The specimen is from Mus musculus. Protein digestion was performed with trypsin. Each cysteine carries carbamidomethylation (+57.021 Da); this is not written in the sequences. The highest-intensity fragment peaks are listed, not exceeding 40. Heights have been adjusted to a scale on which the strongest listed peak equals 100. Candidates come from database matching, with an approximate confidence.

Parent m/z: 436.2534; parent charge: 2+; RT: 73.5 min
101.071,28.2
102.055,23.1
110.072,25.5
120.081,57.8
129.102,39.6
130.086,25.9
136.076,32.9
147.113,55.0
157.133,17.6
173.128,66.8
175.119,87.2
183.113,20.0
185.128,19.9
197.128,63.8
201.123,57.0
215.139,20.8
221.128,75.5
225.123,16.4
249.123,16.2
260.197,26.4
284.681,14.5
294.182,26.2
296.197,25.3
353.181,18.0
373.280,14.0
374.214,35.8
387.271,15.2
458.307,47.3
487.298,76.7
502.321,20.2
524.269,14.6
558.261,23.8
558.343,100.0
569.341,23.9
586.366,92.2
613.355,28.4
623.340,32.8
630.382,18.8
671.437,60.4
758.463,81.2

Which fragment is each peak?
y1 +R at 175.119, y3 +LV at 387.271, y4 +A at 458.307, y5 +Q at 586.366, y5-NH3 at 569.341, Imm-Q at 101.071

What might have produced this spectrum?
DGIQALVR
Conf.: 99%

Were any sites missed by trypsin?
Zero.

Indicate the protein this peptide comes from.
F-box/LRR-repeat protein 20 (Fbxl20, Q9CZV8), residues 185 to 192.

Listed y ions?
y1, y3, y4 and y5.

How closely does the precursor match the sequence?
The computed m/z is 436.2534; the error is therefore -0.1 ppm.